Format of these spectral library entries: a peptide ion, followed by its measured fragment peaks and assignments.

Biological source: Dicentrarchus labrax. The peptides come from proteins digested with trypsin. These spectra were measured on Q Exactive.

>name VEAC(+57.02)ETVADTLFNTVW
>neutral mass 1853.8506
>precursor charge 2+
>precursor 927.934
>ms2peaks
133.043: 254 imm(C(cam))
136.076: 258
146.060: 212
159.092: 430 imm(W)
188.071: 940
198.087: 610 int(NT-H2O)
199.071: 203
201.123: 893 a2
205.097: 597 y1
216.098: 226 int(NT)
229.118: 999 b2
232.075: 343 int(AC(+57.02))
297.156: 191 int(NTV-H2O)
300.156: 447 b3
304.166: 387 y2
315.166: 235 int(NTV)
328.129: 209
345.156: 747 int(FNT-H2O)
363.166: 296 int(FNT)
373.117: 461
383.193: 190
444.154: 210
462.167: 209 int(AC(+57.02)ET)
543.223: 235
581.255: 254
586.267: 256
589.230: 222 b5
654.253: 271
672.264: 785 b6-H2O
674.315: 196
690.278: 363 b6
771.331: 520 b7-H2O
789.346: 191 b7
860.380: 203 b8
975.404: 293 b9
1058.441: 331 b10-H2O
1076.459: 307 b10
1770.922: 223
1878.065: 188
1889.378: 203
Chance of being right: 99%

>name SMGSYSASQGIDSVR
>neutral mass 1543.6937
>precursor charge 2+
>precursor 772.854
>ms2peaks
110.681: 224
129.102: 785
130.086: 185
136.076: 513 imm(Y)
143.081: 705
151.687: 195
173.129: 283
175.119: 244 y1
191.085: 654 a2
197.165: 189
199.180: 188
215.815: 164
276.167: 906
283.348: 243
361.218: 297 y3
389.400: 192
401.727: 201
403.316: 209
412.401: 182
459.568: 229
464.459: 181
476.246: 196 y4
523.913: 231
523.956: 200
554.148: 186
646.352: 583 y6
706.298: 195
735.459: 190
861.440: 793 y8
876.399: 374
932.473: 741 y9
1019.511: 999 y10
1062.503: 267
1182.571: 418 y11
1238.494: 222
1304.620: 266
1319.248: 209
1428.705: 201
Chance of being right: 99%